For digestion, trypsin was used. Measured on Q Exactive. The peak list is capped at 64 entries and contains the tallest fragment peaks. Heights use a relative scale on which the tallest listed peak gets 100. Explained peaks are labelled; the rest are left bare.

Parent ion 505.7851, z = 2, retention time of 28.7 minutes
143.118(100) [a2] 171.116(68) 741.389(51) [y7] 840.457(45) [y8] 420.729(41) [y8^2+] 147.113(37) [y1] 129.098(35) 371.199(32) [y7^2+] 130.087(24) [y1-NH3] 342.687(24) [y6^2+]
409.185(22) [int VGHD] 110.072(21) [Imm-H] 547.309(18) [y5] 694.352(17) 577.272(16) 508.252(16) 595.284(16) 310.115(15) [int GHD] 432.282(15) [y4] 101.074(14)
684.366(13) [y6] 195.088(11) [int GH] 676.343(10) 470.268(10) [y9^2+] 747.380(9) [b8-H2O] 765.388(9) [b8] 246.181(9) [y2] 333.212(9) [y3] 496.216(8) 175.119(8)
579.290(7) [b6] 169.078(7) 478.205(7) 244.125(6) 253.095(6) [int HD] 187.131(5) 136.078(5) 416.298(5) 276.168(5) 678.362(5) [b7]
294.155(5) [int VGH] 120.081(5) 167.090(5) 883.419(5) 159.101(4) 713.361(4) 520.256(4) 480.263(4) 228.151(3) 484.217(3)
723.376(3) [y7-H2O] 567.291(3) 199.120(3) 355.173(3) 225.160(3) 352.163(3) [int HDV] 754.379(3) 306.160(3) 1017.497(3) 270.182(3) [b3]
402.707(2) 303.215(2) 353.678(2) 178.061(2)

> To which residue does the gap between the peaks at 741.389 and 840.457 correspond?
The residue mass of valine (V) is 99.068, which matches the gap of 99.068.

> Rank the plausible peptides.
AVVGHDVSVK, firm

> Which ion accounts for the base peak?
For m/z 143.118, the assignment is a2: the first 2 residues (AV), charge 1+, minus CO.

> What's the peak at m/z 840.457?
At m/z 840.457 the ion is y8, which denotes the last 8 residues (VGHDVSVK), charge 1+.

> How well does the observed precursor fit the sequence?
The m/z calculates to 505.7851, so the error is 0.0 ppm.